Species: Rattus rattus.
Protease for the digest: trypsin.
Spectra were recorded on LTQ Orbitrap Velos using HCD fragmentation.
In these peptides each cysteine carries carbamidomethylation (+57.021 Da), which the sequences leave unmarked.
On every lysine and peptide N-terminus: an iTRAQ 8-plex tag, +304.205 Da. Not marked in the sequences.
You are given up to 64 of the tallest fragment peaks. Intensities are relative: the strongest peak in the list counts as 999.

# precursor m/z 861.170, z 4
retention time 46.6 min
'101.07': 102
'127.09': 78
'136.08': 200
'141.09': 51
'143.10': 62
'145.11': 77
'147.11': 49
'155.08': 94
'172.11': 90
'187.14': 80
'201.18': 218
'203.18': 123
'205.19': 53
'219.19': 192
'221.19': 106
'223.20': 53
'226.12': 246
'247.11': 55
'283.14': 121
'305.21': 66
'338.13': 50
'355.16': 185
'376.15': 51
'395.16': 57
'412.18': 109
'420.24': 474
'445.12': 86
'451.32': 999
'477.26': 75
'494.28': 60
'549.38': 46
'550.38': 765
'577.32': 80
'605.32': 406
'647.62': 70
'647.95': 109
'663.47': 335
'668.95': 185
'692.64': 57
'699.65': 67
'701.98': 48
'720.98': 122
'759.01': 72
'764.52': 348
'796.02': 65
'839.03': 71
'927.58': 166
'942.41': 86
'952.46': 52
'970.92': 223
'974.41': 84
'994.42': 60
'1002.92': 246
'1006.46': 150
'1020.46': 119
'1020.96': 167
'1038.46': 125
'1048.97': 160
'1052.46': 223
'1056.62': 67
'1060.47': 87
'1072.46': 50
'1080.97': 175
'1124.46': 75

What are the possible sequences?
  DGQPCM[+15.9949]DHDRQTGEGVGPQEYTLVK, 0.99

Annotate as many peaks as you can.
451.32 y1, 550.38 y2, 663.47 y3, 764.52 y4, 927.58 y5, 1056.62 y6, 420.24 b1, 477.26 b2, 605.32 b3, 1124.46 b7, 974.41 b14^2, 1002.92 b15^2, 668.95 b15^3, 1052.46 b16^2, 701.98 b16^3, 1080.97 b17^2, 720.98 b17^3, 796.02 b19^3, 839.03 b20^3, 1060.47 b7-64, 994.42 b15-17^2, 1072.46 b17-17^2, 577.32 a3, 127.09 int(GP-28), 155.08 int(GP), 226.12 int(QP), 283.14 int(GQP), 355.16 int(PQE), 412.18 int(GPQE), 101.07 Q immonium, 136.08 Y immonium, 305.21 cleaved tag

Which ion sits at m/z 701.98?
The peak at m/z 701.98 belongs to b16^3, i.e. the first 16 residues (DGQPCMDHDRQTGEGV), charge 3+.